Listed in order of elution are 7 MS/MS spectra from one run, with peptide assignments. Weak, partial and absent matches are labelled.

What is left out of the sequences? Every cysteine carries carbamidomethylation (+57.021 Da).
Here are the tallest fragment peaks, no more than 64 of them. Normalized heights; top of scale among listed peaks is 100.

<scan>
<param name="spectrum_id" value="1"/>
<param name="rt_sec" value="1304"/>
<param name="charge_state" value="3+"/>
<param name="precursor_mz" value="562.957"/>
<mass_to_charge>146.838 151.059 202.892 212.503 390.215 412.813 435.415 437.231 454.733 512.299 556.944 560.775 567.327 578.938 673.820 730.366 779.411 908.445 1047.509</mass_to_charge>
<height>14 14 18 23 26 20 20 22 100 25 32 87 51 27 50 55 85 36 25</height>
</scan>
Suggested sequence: ARIPEPDESYPTRR - 0.90
Intensity explained: 75%; From protein: Protease 2 (ptrB, A0A0D8FYJ7); Residues: 105-118
Assigned peaks:
y6(2+) 390.215
b8(2+) 454.733
y4-17 512.299
parent-18(3+) 556.944
y9(2+) 560.775
b5 567.327
y11(2+) 673.820
y12(2+) 730.366
b7 779.411
b8 908.445

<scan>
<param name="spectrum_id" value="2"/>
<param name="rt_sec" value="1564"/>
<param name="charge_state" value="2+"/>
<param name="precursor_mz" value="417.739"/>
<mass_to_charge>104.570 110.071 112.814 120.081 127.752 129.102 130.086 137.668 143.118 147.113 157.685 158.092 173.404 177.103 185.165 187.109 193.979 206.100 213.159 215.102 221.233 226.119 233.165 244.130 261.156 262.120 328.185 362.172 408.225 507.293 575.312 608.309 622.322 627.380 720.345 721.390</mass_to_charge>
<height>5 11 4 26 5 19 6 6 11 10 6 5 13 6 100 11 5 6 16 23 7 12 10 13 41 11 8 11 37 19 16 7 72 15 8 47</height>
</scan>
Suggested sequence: IVDVFNK - 0.99
Intensity explained: 75%; From protein: site-specific DNA-methyltransferase (adenine-specific) (hsdM, A0A0D8FU30); Residues: 398-404
Assigned peaks:
imm F 120.081
y1-18 129.102
y1-17 130.086
y1 147.113
a2 185.165
internal-VD-28 187.109
b2 213.159
internal-VD 215.102
y2-17 244.130
y2 261.156
internal-FN 262.120
b3 328.185
internal-DVF 362.172
y3 408.225
y4 507.293
y5 622.322
y6 721.390

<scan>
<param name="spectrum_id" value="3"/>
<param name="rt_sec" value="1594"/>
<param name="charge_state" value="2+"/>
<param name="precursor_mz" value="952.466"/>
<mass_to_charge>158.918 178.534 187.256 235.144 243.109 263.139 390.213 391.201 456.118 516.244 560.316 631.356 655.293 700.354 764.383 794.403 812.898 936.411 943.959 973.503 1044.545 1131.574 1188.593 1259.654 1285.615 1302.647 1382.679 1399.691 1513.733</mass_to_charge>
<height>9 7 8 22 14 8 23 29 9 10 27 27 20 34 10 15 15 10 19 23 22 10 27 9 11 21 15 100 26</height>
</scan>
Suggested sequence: YVQNPNGSANDIAGITNR - 0.99
Intensity explained: 81%; From protein: Phosphoribosylformylglycinamidine synthase subunit PurQ (purQ, A0A0D8FYA0); Residues: 165-182
Assigned peaks:
a2 235.144
internal-QN 243.109
b2 263.139
y3 390.213
b3 391.201
y5 560.316
y6 631.356
y14(2+) 700.354
y16-17(2+) 812.898
parent-17(2+) 943.959
y9 973.503
y10 1044.545
y11 1131.574
y12 1188.593
y13-17 1285.615
y13 1302.647
y14-17 1382.679
y14 1399.691
y15 1513.733

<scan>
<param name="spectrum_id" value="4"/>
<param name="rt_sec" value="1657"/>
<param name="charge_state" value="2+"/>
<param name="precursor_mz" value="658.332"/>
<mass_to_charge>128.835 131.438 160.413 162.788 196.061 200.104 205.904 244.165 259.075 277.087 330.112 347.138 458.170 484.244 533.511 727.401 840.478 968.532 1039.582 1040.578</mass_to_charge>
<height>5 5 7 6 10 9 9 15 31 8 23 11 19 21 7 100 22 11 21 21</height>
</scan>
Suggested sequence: EM[+15.9949]AQIPSIGEPK - 0.90
Intensity explained: 86%; From protein: Cytochrome bc1 complex cytochrome b subunit (qcrB, A0A0D8FWC6); Residues: 435-446
Assigned peaks:
internal-AQ 200.104
y2 244.165
b2-18 259.075
b2 277.087
b3-18 330.112
internal-M[+15.9949]AQ 347.138
b4-18 458.170
internal-PSIGE 484.244
y7 727.401
y8 840.478
y9 968.532
y10 1039.582
y10 M+1 1040.578

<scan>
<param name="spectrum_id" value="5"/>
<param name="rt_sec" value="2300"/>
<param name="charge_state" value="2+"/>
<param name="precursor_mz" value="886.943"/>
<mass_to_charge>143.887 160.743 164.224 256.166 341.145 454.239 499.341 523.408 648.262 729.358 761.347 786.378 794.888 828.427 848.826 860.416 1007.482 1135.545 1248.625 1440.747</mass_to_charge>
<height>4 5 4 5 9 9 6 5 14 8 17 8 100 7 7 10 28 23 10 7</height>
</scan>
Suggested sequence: LAPDQLQFVIDDAGDR - 0.90
Intensity explained: 80%; From protein: Long-chain-fatty-acid--CoA ligase (FEAC_23600, A0A0D8FRX7); Residues: 99-114
Assigned peaks:
internal-PDQ 341.145
y6 648.262
internal-PDQLQF 729.358
y7 761.347
y14-17(2+) 786.378
y14(2+) 794.888
y8 860.416
y9 1007.482
y10 1135.545
y11 1248.625

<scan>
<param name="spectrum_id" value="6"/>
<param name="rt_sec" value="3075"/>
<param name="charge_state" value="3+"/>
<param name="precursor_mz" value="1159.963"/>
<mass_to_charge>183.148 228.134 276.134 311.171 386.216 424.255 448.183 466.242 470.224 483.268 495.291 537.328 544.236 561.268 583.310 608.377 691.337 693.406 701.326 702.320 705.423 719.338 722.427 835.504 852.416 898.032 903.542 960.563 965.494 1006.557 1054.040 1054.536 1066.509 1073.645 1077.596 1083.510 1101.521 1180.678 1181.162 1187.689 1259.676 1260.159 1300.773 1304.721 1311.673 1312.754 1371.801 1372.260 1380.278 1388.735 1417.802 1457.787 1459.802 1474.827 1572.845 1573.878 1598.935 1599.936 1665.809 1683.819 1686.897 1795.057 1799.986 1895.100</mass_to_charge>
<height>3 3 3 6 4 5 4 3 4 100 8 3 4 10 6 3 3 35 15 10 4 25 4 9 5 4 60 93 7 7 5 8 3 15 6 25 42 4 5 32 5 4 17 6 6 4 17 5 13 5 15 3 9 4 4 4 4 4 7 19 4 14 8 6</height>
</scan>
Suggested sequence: GDFQIGTPEGVPLGSDIPVNLAINLGPLPLPPGGR - 0.90
Intensity explained: 78%; From protein: Uncharacterized protein (FEAC_01460, A0A0D8FYK0); Residues: 55-89
Assigned peaks:
internal-NL 228.134
internal-FQ 276.134
internal-PVN 311.171
y4 386.216
internal-IPVN 424.255
b4 448.183
y5-17 466.242
internal-PLGSD 470.224
y5 483.268
internal-PVNLA 495.291
y11(2+) 537.328
b5-17 544.236
b5 561.268
internal-PLGSDI 583.310
internal-PVNLAI 608.377
a7 691.337
y7 693.406
b7-18 701.326
b7 719.338
y18(2+) 898.032
y9 903.542
y10 960.563
y11 1073.645
b11-18 1083.510
b11 1101.521
y24-17(2+) 1180.678
y12 1187.689
y13 1300.773
y14 1371.801
y28(2+) 1380.278
y16 1598.935
y16 M+1 1599.936
b17-18 1665.809
b17 1683.819
y18 1795.057

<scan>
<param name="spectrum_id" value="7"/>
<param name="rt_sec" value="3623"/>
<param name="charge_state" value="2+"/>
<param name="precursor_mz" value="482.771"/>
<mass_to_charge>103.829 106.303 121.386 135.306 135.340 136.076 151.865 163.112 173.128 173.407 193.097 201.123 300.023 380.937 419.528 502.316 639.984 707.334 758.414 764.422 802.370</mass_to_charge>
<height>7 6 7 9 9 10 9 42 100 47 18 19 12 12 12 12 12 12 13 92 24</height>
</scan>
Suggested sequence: SLFDELLK - 0.75; else something unlisted - 0.25
Assigned peaks:
a2 173.128
b2 201.123
y4 502.316
y6 764.422

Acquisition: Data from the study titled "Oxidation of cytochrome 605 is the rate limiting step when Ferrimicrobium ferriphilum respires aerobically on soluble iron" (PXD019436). The analysed material came from Ferrimicrobium acidiphilum DSM 19497. The sample: strain: DSM 19497; material: cells. The proteins were cleaved with trypsin. Instrument used: Orbitrap Fusion. Fragmentation used: HCD.